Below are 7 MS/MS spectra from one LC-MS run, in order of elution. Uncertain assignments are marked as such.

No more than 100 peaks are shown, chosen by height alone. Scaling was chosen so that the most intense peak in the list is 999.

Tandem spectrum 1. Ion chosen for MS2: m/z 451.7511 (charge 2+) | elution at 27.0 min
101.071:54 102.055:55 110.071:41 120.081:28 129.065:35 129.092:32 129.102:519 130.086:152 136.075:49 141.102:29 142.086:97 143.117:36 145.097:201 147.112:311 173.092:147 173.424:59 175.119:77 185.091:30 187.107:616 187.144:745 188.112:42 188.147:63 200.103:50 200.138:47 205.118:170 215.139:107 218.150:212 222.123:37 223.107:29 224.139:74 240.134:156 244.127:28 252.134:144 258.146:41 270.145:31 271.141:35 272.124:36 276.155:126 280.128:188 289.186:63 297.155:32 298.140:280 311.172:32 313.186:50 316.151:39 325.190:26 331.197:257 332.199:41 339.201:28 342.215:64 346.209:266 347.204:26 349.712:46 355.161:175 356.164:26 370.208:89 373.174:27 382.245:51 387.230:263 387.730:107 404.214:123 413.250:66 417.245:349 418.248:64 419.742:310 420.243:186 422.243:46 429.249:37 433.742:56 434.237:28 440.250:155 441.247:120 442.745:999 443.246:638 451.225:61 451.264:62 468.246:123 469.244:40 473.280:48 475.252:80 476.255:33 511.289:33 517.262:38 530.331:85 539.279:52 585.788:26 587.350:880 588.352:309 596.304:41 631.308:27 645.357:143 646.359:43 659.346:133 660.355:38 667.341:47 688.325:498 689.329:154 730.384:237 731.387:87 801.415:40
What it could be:
  EK[Carboxymethyl]GLAGAAK - 75%
Measured neutral mass: 901.488 Da
Peak identities:
mz,ion
102.055,a1
129.102,y1-H2O
130.086,y1-NH3
147.112,y1
200.103,int. AGA
200.138,y2-H2O
218.150,y2
270.145,b5-H2O++
271.141,int. AGAA
289.186,y3
298.140,b2-H2O
313.186,int. LAGA
316.151,b2
346.209,y4
355.161,b3-H2O
356.164,b3-H2O isotope
373.174,b3
387.230,y8++
387.730,y8++ isotope
417.245,y5
418.248,y5 isotope
442.745,precursor-H2O++
443.246,precursor-H2O++ isotope
468.246,b4-H2O
530.331,y6
539.279,b5-H2O
587.350,y7
588.352,y7 isotope
596.304,b6-H2O
667.341,b7-H2O

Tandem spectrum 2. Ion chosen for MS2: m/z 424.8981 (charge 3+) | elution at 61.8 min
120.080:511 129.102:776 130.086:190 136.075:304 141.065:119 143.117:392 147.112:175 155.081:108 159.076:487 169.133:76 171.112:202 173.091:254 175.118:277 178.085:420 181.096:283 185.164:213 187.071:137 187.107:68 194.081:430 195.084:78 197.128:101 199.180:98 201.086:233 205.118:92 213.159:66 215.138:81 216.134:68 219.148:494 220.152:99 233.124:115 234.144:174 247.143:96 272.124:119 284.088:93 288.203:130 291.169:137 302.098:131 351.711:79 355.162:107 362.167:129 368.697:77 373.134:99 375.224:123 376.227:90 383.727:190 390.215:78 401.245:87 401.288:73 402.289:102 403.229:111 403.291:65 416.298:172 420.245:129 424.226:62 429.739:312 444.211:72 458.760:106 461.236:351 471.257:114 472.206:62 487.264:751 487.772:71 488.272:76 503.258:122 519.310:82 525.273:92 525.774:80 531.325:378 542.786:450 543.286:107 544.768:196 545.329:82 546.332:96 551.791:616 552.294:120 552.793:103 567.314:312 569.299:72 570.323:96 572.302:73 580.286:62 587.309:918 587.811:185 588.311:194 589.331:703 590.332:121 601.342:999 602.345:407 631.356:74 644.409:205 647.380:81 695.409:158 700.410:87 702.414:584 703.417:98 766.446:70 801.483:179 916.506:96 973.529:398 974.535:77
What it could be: unassigned
Measured neutral mass: 1271.672 Da

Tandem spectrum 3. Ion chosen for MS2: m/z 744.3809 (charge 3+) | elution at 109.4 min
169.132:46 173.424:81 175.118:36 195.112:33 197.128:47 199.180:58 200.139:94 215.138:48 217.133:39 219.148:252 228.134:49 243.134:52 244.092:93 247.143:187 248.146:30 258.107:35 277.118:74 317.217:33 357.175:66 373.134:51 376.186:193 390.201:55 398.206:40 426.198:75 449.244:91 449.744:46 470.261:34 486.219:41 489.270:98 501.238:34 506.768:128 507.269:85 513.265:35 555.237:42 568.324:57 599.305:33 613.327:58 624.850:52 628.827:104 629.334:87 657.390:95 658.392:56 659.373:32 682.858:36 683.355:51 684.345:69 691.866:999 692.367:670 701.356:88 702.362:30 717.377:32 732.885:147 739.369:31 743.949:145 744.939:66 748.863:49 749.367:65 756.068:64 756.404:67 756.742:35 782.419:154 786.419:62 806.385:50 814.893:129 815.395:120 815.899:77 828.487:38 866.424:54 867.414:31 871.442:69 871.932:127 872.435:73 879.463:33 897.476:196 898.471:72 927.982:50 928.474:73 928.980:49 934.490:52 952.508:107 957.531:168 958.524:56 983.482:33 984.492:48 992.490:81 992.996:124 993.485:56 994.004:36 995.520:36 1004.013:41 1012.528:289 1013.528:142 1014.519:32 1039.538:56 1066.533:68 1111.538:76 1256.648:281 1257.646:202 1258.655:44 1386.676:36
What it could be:
  VFELIDQEPFPEEPKDAVK via the M+1 peak - 99%
Protein match: ABC transporter transmembrane region (CLOSTASPAR_02862, C0D0S5)
Measured neutral mass: 2230.121 Da (M+1 peak)
Peak identities:
mz,ion
219.148,a2
247.143,b2
248.146,b2 isotope
317.217,y3
357.175,int. IDQ
373.134,int. DQE
376.186,b3
390.201,int. FEL
470.261,int. LIDQ
486.219,int. IDQE
489.270,b4
506.768,y9++
507.269,y9++ isotope
628.827,y11++
629.334,y11++ isotope
657.390,y6
658.392,y6 isotope
684.345,y12-H2O++
717.377,b6
748.863,y13-NH3++
749.367,y13-NH3++ isotope
806.385,y14-NH3++
814.893,y14++
815.395,y14++ isotope
815.899,y14++ 2nd isotope
871.442,y15++
897.476,y8-H2O
927.982,y16++
983.482,y17-H2O++
992.490,y17++
992.996,y17++ isotope
1012.528,y9
1013.528,y9 isotope
1256.648,y11
1257.646,y11 isotope
1258.655,y11 2nd isotope

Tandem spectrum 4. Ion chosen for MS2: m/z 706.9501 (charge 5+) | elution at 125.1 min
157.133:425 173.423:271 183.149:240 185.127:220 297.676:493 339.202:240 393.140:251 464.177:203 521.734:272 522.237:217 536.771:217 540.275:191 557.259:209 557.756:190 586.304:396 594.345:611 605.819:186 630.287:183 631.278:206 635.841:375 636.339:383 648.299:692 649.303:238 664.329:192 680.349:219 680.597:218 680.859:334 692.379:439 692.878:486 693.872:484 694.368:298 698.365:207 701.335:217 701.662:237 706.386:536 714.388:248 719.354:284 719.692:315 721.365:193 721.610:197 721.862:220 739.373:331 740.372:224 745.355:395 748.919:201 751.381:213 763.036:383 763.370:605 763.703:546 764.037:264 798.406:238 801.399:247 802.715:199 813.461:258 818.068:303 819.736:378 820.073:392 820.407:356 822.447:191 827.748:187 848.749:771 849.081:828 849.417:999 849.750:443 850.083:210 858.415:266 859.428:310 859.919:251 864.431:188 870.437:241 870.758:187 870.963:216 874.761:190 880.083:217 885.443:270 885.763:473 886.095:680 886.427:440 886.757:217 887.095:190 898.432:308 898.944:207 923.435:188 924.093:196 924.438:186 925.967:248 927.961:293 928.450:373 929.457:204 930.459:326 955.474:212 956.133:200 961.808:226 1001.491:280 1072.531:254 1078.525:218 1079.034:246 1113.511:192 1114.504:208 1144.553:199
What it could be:
  ALNDYAPIQSGIMSTIHAYTGDQM[Oxidation]ILDGPHRK via the M+1 peak - 98%
Measured neutral mass: 3529.714 Da (M+1 peak)
Peak identities:
mz,ion
157.133,a2
185.127,b2
297.676,y5++
339.202,int. PIQ
393.140,int. NDY
464.177,int. NDYA
594.345,y5
605.819,y10++
630.287,b6-H2O
631.278,b6-NH3
648.299,b6
649.303,b6 isotope
719.354,y19+++
719.692,y19+++ isotope
745.355,b7
763.036,y20+++
763.370,y20+++ isotope
763.703,y20+++ 2nd isotope
764.037,y20+++ 3rd isotope
819.736,y22+++
820.073,y22+++ isotope
820.407,y22+++ 2nd isotope
822.447,y7
848.749,y23+++
849.081,y23+++ isotope
849.417,y23+++ 2nd isotope
849.750,y23+++ 3rd isotope
859.428,y15++
898.432,b17-NH3++
927.961,y16++
1078.525,y19++
1079.034,y19++ isotope
1113.511,b11-NH3

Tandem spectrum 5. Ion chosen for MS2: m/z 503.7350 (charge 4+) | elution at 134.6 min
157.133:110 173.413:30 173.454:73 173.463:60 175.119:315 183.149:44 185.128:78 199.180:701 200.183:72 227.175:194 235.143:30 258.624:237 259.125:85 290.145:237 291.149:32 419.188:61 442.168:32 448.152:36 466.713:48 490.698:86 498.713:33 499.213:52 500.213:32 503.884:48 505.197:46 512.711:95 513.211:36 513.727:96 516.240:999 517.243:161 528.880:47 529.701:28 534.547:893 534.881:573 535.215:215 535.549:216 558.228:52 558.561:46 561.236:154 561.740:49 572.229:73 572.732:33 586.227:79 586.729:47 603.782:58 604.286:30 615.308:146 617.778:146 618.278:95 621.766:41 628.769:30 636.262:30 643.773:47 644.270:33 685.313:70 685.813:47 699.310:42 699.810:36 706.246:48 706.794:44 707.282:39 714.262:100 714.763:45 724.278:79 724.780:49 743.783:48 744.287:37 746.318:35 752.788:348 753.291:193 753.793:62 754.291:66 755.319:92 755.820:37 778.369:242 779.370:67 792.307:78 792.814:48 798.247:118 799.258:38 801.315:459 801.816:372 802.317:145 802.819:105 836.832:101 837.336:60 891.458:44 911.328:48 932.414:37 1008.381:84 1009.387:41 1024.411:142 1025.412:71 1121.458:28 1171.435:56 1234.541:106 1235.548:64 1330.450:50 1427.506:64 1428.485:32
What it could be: no confident match
Measured neutral mass: 2010.911 Da

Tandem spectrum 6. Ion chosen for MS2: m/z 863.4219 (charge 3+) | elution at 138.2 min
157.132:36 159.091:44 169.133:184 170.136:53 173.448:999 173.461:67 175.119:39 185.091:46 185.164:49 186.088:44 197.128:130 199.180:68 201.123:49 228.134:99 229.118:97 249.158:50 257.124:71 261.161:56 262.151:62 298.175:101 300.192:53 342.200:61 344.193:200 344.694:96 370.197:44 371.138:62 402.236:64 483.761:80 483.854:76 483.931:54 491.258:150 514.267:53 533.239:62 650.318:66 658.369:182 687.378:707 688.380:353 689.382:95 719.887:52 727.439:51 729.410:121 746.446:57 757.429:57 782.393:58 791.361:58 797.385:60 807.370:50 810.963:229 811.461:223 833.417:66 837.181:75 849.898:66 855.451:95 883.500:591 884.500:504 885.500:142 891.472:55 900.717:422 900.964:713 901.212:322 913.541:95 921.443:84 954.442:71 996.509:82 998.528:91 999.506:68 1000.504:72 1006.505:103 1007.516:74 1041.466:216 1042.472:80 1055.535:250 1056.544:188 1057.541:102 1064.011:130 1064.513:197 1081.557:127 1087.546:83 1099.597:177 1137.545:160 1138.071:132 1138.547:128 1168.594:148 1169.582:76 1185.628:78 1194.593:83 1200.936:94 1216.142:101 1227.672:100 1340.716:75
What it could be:
  FGNDVYEFYNLGIGDPVPVSAASR via the M+1 peak - 90%
Protein match: GTPase Der (der, C0D0Q8)
Measured neutral mass: 2587.244 Da (M+1 peak)
Peak identities:
mz,ion
175.119,y1
228.134,int. GIG
262.151,y2
344.193,y7++
344.694,y7++ isotope
491.258,y5
533.239,b5
687.378,y7
688.380,y7 isotope
689.382,y7 2nd isotope
883.500,y9
884.500,y9 isotope
885.500,y9 2nd isotope
998.528,y10

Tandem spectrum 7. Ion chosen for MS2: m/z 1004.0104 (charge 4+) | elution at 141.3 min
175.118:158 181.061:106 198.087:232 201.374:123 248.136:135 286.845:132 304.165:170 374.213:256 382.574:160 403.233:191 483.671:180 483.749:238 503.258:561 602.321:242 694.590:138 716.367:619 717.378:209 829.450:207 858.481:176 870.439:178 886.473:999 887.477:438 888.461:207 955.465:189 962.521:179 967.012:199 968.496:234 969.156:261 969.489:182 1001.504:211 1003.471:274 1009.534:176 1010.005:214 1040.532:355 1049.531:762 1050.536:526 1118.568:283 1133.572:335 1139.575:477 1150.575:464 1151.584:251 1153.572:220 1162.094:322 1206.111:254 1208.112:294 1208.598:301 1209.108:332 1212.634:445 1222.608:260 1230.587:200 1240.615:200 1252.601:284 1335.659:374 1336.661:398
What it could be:
  VGFVGGQEINPIKLGSSGFQQGVDYVNATYGLNVEAQR via the M+1 peak - 90%
Protein match: Basic membrane protein (CLOSTASPAR_02179, C0CYV2)
Measured neutral mass: 4012.012 Da (M+1 peak)
Peak identities:
mz,ion
175.118,y1
304.165,b3
374.213,y3
403.233,b4
503.258,y4
602.321,y5
716.367,y6
829.450,y7
870.439,b9-NH3
886.473,y8
887.477,y8 isotope
1001.504,b10
1049.531,y9
1050.536,y9 isotope
1150.575,y10
1151.584,y10 isotope
1208.112,b24++
1335.659,y12
1336.661,y12 isotope

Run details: The sample: material: cell lysate; treatment: vehicle (DMSO); time: 4 h. Proteins were subjected to digestion with trypsin. The instrument in this experiment was Orbitrap Fusion.